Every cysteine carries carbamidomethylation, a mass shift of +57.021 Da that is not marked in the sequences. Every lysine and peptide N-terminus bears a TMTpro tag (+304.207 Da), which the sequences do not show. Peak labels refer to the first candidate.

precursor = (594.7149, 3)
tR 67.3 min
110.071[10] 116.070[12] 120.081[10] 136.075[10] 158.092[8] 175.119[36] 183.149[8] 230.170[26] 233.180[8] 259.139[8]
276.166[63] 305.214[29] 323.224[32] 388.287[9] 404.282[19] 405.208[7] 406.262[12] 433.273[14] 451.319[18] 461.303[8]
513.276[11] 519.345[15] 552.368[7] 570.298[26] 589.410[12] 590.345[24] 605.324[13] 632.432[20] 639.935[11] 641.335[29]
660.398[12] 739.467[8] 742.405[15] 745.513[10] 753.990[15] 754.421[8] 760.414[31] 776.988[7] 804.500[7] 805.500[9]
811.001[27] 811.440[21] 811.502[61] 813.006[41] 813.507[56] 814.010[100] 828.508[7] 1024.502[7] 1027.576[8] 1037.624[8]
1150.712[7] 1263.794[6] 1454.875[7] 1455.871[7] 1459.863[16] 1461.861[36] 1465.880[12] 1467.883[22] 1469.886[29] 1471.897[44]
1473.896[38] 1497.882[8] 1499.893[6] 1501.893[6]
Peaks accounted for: 175.119 -> y1+ | 276.166 -> y2+ | 405.208 -> y3+ | 605.324 -> y5+ | 1037.624 -> y6+ | 1150.712 -> y7+ | 1263.794 -> y8+ | 406.262 -> b1+ | 519.345 -> b2+ | 632.432 -> b3+ | 745.513 -> b4+ | 589.410 -> b5++ | 639.935 -> b6++ | 753.990 -> b8++ | 158.092 -> y1-NH3+ | 259.139 -> y2-NH3+ | 305.214 -> whole tag
Best match: TLLIKTVETR 0.99
Modifications: only the fixed ones
Molecular formula: C68[13C]14H146N16[15N]4O22
Precursor error: -2.4 ppm
Species: Homo sapiens
Neutral mass: 1781.123 Da
Residues the ladder does not order: none

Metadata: Organism of origin: Homo sapiens. The enzyme used for digestion was trypsin. Note that the data were acquired on Orbitrap Exploris 480 with HCD fragmentation.